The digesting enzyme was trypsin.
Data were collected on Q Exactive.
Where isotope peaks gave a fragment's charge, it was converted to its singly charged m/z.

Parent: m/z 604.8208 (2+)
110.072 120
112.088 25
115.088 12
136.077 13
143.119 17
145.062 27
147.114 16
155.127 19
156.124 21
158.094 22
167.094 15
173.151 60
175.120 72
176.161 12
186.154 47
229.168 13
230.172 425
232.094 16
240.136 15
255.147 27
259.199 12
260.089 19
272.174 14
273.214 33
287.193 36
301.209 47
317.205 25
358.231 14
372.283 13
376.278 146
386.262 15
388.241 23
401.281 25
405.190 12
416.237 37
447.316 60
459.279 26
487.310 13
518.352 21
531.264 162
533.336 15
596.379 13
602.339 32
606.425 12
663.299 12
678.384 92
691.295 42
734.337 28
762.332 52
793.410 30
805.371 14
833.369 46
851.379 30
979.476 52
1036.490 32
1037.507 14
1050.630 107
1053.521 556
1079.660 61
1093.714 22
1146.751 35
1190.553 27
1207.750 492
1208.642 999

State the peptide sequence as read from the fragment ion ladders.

The precursor ion at m/z 604.8208 carries charge 2+, so its neutral mass is 1207.627 Da.

y fragments, read from the C-terminus, starting with one water and one proton (19.018):
y1 376.278: +357.260 = K(+229.16)
y2 447.316: +71.038 = A
y3 518.352: +71.036 = A
y4 678.384: +160.032 = C(+57.02)
y5 793.410: +115.026 = D
Delta mass, final y ion to intact peptide (MH+): 415.22 = a gap consistent with W, or A + D, or E + G, after taking off the terminal +229.16

With a proton (1.007) as the starting point, the b ladder from the N-terminus reads:
b1 287.193: +286.186 = G with the terminal +229.16
b2 416.237: +129.044 = E
b3 531.264: +115.027 = D
b4 691.295: +160.031 = C(+57.02)
b5 762.332: +71.037 = A
b6 833.369: +71.037 = A
Step from the final b ion to the whole peptide (MH+ - H2O): 357.25 = K(+229.16)

The peptide assignment is [+229.1629]-GEDC[+57.0215]AAK[+229.1629], for which the calculated mass is 1207.627 Da.

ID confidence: 99%
Peak labels: intact tag = 230.172; a1 = 259.199; b1 = 287.193; y1 = 376.278; a2 = 388.241; b2 = 416.237; y2 = 447.316; y3 = 518.352; b3 = 531.264; a4 = 663.299; y4 = 678.384; b4 = 691.295; a5 = 734.337; b5 = 762.332; y5 = 793.410; a6 = 805.371; b6 = 833.369; parent = 1208.642